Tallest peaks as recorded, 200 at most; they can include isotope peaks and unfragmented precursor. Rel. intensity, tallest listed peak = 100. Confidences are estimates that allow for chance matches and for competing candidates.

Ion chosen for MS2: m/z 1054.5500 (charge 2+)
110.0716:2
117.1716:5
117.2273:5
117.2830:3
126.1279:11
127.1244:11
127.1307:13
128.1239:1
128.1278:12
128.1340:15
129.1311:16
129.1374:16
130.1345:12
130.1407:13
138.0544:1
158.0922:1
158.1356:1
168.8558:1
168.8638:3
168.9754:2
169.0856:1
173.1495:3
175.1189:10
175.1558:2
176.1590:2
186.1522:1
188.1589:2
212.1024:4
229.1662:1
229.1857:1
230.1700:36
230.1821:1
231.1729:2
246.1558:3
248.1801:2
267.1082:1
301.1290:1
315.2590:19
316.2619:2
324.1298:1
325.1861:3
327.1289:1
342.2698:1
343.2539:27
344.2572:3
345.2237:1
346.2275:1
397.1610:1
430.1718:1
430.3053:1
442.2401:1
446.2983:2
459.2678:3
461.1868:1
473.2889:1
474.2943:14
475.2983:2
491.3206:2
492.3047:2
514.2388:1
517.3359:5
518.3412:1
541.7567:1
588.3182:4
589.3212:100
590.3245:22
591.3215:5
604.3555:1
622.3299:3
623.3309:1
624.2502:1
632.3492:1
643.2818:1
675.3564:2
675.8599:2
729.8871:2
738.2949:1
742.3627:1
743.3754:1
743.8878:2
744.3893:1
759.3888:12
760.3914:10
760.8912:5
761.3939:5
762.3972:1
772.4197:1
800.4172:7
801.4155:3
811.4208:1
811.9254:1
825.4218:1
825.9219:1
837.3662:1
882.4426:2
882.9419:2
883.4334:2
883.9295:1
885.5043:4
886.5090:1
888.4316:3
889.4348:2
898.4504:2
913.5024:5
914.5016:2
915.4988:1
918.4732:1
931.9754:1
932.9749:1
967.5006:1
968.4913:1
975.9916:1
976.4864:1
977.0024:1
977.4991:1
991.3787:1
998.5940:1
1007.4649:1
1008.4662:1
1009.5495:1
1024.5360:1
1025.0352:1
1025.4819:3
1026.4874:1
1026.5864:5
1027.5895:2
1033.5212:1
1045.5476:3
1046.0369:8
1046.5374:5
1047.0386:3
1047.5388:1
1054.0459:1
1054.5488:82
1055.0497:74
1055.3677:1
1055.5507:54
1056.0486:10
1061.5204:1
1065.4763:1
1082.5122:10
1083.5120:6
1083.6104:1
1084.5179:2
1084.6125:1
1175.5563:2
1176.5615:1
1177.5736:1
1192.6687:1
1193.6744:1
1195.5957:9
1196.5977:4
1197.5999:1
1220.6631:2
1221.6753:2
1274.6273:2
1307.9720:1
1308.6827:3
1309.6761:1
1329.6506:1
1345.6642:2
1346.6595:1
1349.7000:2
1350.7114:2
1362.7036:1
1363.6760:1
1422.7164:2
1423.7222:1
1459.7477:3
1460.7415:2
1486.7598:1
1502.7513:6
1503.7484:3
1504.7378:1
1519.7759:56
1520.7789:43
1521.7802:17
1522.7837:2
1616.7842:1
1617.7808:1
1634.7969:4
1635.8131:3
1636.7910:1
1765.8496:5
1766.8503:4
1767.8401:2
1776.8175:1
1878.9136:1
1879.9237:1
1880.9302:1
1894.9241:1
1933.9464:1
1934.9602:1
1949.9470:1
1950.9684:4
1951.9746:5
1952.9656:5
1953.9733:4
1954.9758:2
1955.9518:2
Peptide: [TMT6plex]-IMDPNIIGHEHYNVAR
Match probability: 0.99
Other contenders: none found
Calculated monoisotopic mass: 2107.0836 Da | Bond coverage: 15 of 15 | Protein: ATP synthase subunit beta (ATPase, A0AAF0Z413) | Position in protein: 404-419
Interpreted peaks:
- 110.0716: immonium H
- 126.1279: reporter ion
- 127.1244: reporter ion
- 127.1307: reporter ion
- 128.1239: reporter ion
- 128.1278: reporter ion
- 128.1340: reporter ion
- 129.1311: reporter ion
- 129.1374: reporter ion
- 130.1345: reporter ion
- 130.1407: reporter ion
- 158.0922: y1-NH3
- 175.1189: y1
- 212.1024: int PN
- 230.1700: whole tag
- 231.1729: whole tag isotope
- 246.1558: y2
- 267.1082: int HE
- 301.1290: int HY
- 315.2590: a1
- 316.2619: a1 isotope
- 324.1298: int GHE
- 325.1861: int PNI
- 327.1289: int DPN
- 343.2539: b1
- 344.2572: b1 isotope
- 345.2237: y3
- 346.2275: y3 isotope
- 430.1718: int EHY
- 442.2401: y4-NH3
- 446.2983: a2
- 459.2678: y4
- 461.1868: int GHEH
- 474.2943: b2
- 475.2983: b2 isotope
- 514.2388: int HYNV
- 541.7567: y9^2+
- 589.3212: b3
- 590.3245: b3 isotope
- 622.3299: y5
- 623.3309: y5 isotope
- 632.3492: int PNIIGH
- 675.3564: b10^2+
- 675.8599: b10^2+ isotope
- 742.3627: y6-NH3
- 743.8878: b11^2+
- 744.3893: b11^2+ isotope
- 759.3888: y6
- 760.3914: y6 isotope
- 761.3939: y6 2nd isotope
- 762.3972: y6 3rd isotope
- 772.4197: a5
- 800.4172: b5
- 801.4155: b5 isotope
- 825.4218: b12^2+
- 825.9219: b12^2+ isotope
- 882.4426: b13^2+
- 882.9419: b13^2+ isotope
- 885.5043: a6
- 886.5090: a6 isotope
- 888.4316: y7
- 889.4348: y7 isotope
- 913.5024: b6
- 914.5016: b6 isotope
- 915.4988: b6 2nd isotope
- 931.9754: b14^2+
- 967.5006: b15^2+
- 998.5940: a7
- 1009.5495: b7-NH3
- 1025.4819: y8
- 1026.4874: y8 isotope
- 1026.5864: b7
- 1027.5895: b7 isotope
- 1045.5476: precursor-H2O^2+
- 1046.0369: precursor-NH3^2+
- 1046.5374: precursor-NH3^2+ isotope
- 1047.0386: precursor-NH3^2+ 2nd isotope
- 1047.5388: precursor-NH3^2+ 3rd isotope
- 1054.5488: precursor^2+
- 1055.0497: precursor^2+ isotope
- 1055.5507: precursor^2+ 2nd isotope
- 1056.0486: precursor^2+ 3rd isotope
- 1065.4763: y9-NH3
- 1082.5122: y9
- 1083.5120: y9 isotope
- 1083.6104: b8
- 1084.5179: y9 2nd isotope
- 1084.6125: b8 isotope
- 1192.6687: a9
- 1193.6744: a9 isotope
- 1195.5957: y10
- 1196.5977: y10 isotope
- 1197.5999: y10 2nd isotope
- 1220.6631: b9
- 1221.6753: b9 isotope
- 1308.6827: y11
- 1309.6761: y11 isotope
- 1349.7000: b10
- 1350.7114: b10 isotope
- 1422.7164: y12
- 1423.7222: y12 isotope
- 1486.7598: b11
- 1502.7513: y13-NH3
- 1503.7484: y13-NH3 isotope
- 1519.7759: y13
- 1520.7789: y13 isotope
- 1521.7802: y13 2nd isotope
- 1522.7837: y13 3rd isotope
- 1616.7842: y14-H2O
- 1617.7808: y14-NH3
- 1634.7969: y14
- 1635.8131: y14 isotope
- 1765.8496: y15
- 1766.8503: y15 isotope
- 1767.8401: y15 2nd isotope

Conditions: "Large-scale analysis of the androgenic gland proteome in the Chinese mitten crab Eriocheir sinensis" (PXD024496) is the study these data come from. This one is from Eriocheir sinensis. Protein cleavage by trypsin. Spectra were recorded on Q Exactive HF using HCD fragmentation.